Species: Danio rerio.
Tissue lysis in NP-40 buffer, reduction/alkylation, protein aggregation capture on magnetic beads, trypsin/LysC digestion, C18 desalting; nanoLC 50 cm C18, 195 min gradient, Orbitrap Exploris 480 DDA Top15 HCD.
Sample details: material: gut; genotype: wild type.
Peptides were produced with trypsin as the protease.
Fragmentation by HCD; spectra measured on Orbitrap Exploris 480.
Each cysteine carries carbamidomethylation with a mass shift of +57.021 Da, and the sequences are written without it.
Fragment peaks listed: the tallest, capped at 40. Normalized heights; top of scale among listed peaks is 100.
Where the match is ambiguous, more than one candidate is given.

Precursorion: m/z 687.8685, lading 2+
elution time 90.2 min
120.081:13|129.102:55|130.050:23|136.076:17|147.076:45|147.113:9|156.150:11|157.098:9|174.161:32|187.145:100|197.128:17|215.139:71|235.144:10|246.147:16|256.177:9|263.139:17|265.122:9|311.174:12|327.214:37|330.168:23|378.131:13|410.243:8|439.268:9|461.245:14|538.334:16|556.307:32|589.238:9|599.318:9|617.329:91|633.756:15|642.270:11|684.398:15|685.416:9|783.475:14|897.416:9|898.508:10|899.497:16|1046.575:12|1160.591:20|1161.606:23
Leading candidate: TLDFDVKPGGVVQ
Conf.: 0.99
Competing matches: none found
Chemical formula: C62H99N15O20
Calculated monoisotopic mass: 1373.7191 Da
Explained intensity: 56%
Bond coverage: 8 of 12
Protein: Myeloid-derived growth factor (mydgf, Q6DGL1)
Location: 31-43
Taxon: Danio rerio
Termini: one end was not made by the enzyme
Residues the ladder does not order: T1-L2, P8-V11
Identified fragments:
120.081:13 F immonium|129.102:55 int. GV-CO|130.050:23 y1-NH3|136.076:17 n/a|147.076:45 y1|147.113:9 n/a|156.150:11 n/a|157.098:9 int. GV|174.161:32 n/a|187.145:100 a2|197.128:17 b2-H2O|215.139:71 b2|235.144:10 n/a|246.147:16 y2|256.177:9 n/a|263.139:17 n/a|265.122:9 n/a|311.174:12 int. PGGV|327.214:37 n/a|330.168:23 b3|378.131:13 int. DFD|410.243:8 int. PGGVV|439.268:9 n/a|461.245:14 n/a|538.334:16 n/a|556.307:32 y6|589.238:9 n/a|599.318:9 n/a|617.329:91 n/a|633.756:15 n/a|642.270:11 n/a|684.398:15 y7|685.416:9 n/a|783.475:14 y8|897.416:9 n/a|898.508:10 y9|899.497:16 n/a|1046.575:12 n/a|1160.591:20 y11|1161.606:23 n/a